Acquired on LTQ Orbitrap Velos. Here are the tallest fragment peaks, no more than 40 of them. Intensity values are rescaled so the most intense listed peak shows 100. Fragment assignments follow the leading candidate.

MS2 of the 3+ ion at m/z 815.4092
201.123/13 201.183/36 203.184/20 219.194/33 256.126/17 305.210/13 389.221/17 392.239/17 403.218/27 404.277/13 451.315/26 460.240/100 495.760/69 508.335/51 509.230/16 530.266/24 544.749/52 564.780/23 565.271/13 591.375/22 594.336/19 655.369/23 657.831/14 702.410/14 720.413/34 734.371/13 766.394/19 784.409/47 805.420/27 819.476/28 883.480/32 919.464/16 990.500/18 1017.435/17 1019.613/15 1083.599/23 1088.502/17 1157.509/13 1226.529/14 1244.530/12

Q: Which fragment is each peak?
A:
y1 +K[iTRAQ8plex] 451.315
y2 +G 508.335
y3 +M[Oxidation] 655.369
y4 +E 784.409
y5 +V 883.480
y7 +SL 1083.599
b1 +[iTRAQ8plex]-S 392.239
b3 +TT 594.336
b7 1017.435
y3-64 591.375
y4-64 720.413
y4-18 766.394
y5-64 819.476
b6-98 805.420
b7-98 919.464
b8-98 990.500
b9-18 1157.509
b10-18 1244.530
cleaved tag 305.210

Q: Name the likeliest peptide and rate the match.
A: [iTRAQ8plex]-STTAS[Phospho]ANASSVSLVEM[Oxidation]GK[iTRAQ8plex] [90%]; else [iTRAQ8plex]-STT[Phospho]ASANASSVSLVEM[Oxidation]GK[iTRAQ8plex] [5%]
Localization is not certain.

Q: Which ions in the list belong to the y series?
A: y1, y2, y3, y4, y5 and y7.

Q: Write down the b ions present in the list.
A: b1, b3 and b7.

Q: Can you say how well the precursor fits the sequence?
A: The calculated m/z equals 815.4115; accordingly, the error equals -2.8 ppm.

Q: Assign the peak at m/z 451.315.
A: m/z 451.315: y1, the last residue (K), charge 1+.